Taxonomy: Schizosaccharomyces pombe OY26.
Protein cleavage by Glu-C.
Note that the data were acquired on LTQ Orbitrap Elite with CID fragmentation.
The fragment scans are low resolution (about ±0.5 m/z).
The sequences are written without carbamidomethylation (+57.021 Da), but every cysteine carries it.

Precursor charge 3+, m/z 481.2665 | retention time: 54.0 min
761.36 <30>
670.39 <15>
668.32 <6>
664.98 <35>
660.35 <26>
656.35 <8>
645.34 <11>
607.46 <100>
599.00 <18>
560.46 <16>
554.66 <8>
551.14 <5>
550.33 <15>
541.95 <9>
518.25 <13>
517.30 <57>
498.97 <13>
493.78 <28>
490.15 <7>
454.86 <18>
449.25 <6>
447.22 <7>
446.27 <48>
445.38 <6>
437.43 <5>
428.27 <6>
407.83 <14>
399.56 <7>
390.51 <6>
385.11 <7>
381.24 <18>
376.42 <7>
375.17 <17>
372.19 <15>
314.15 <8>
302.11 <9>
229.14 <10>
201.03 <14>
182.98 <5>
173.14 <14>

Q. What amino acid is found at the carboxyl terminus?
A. Serine (S).

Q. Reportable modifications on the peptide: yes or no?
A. No, there is none to report.

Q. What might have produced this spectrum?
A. LDNIRNAQAAIRS 99%

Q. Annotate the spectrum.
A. a2 201.03 | b2 229.14 | y6-H2O(2+) 314.15 | y3 375.17 | y4 446.27 | y4 13C 447.22 | y9(2+) 493.78 | b9(2+) 498.97 | y5 517.30 | y5 13C 518.25 | y10(2+) 550.33 | y11(2+) 607.46 | y6 645.34 | b12-NH3(2+) or b12-H2O(2+) 660.35 | y12(2+) 664.98

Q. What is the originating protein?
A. Uncharacterized protein C458.02c (SPAC458.02c, Q9P3W6), residues 59 to 71.

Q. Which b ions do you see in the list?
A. b2 and b9.

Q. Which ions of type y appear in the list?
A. y3, y4, y5, y6, y9, y10, y11 and y12.

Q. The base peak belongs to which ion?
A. m/z 607.46 corresponds to y11(2+), i.e. the last 11 residues (NIRNAQAAIRS), charge 2+.